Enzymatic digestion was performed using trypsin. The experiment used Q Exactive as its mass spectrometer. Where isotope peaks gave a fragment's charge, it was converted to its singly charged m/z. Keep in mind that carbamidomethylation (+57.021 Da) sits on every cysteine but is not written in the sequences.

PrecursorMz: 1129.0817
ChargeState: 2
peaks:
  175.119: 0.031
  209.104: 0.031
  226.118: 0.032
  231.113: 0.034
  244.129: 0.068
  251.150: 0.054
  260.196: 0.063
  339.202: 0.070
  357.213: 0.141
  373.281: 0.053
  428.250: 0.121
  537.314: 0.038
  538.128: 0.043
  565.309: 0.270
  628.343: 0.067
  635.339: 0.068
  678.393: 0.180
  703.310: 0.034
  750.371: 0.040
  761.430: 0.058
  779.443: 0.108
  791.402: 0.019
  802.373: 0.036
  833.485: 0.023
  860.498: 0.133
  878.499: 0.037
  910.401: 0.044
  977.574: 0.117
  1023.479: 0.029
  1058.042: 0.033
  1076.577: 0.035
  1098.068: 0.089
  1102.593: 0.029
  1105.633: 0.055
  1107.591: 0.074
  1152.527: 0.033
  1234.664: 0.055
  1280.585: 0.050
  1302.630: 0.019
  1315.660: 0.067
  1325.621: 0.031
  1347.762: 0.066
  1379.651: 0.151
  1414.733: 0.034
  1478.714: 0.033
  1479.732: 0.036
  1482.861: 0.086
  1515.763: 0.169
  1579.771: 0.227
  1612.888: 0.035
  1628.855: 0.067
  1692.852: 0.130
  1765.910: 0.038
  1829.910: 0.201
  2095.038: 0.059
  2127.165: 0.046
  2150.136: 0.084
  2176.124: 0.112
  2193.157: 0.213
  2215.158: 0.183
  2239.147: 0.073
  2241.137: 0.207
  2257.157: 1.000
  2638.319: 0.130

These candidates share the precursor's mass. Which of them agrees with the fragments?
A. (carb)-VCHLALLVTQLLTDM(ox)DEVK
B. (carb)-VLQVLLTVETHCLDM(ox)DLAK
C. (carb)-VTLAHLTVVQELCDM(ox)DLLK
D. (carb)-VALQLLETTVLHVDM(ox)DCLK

Final answer: C, (carb)-VTLAHLTVVQELCDM(ox)DLLK.

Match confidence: probable
Peaks accounted for: 209.10 [int(AH)]; 226.12 [b2-18]; 244.13 [b2]; 251.15 [int(HL)]; 260.20 [y2]; 339.20 [b3-18]; 357.21 [b3]; 373.28 [y3]; 428.25 [b4]; 537.31 [a5]; 538.13 [int(CDM(ox)D)]; 565.31 [b5]; 635.34 [y5]; 678.39 [b6]; 750.37 [y6]; 761.43 [b7-18]; 779.44 [b7]; 860.50 [b8-18]; 878.50 [b8]; 910.40 [y7]; 977.57 [b9]; 1023.48 [y8]; 1058.04 [y18^2]; 1105.63 [b10]; 1152.53 [y9]; 1280.59 [y10]; 1315.66 [y11-64]; 1347.76 [b12]; 1379.65 [y11]; 1478.71 [y12]; 1515.76 [y13-64]; 1579.77 [y13]; 1628.86 [y14-64]; 1692.85 [y14]; 1765.91 [y15-64]; 1829.91 [y15]; 2257.16 [p]